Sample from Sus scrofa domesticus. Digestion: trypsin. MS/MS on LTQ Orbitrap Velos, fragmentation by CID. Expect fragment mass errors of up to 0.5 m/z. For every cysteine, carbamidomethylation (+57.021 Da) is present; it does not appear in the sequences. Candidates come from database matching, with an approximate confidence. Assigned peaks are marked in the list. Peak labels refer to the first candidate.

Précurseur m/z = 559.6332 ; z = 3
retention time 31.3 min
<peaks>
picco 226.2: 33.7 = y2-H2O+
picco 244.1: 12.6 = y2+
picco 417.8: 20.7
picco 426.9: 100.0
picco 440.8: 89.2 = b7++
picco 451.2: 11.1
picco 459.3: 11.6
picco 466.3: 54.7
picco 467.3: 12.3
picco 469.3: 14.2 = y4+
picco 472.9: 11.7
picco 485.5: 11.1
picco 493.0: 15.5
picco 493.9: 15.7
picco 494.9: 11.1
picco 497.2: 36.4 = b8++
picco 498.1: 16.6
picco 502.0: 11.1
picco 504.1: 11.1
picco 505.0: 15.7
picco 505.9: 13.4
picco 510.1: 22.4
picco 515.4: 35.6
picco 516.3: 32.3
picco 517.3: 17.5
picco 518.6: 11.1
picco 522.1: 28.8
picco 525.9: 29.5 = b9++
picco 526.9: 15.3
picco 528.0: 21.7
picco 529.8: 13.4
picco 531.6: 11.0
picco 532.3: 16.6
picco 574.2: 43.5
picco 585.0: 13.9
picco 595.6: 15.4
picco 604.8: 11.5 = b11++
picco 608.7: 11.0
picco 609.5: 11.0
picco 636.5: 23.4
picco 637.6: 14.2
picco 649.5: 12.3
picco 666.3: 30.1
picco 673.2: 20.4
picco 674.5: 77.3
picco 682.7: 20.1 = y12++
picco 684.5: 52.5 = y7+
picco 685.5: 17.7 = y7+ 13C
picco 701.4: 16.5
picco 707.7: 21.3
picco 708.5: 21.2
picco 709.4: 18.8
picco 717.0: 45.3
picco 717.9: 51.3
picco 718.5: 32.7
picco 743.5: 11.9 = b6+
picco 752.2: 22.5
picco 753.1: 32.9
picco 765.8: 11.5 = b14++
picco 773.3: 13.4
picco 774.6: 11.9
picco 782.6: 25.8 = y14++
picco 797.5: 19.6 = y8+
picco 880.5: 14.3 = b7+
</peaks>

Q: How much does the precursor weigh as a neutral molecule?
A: 1675.878 Da, the result of (m/z minus 1.00728) times 3.

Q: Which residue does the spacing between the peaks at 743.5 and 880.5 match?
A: Taking the difference yields 137.0, in agreement with histidine (H), residue mass 137.1.

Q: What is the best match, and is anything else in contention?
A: (ac)-AEASRWHLGGTPKPK - 99%

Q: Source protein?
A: Polycystin-2-like protein 2 (PKD2L2, I3LK18), residues 2 to 16; it is shared, with other genes numbering 4.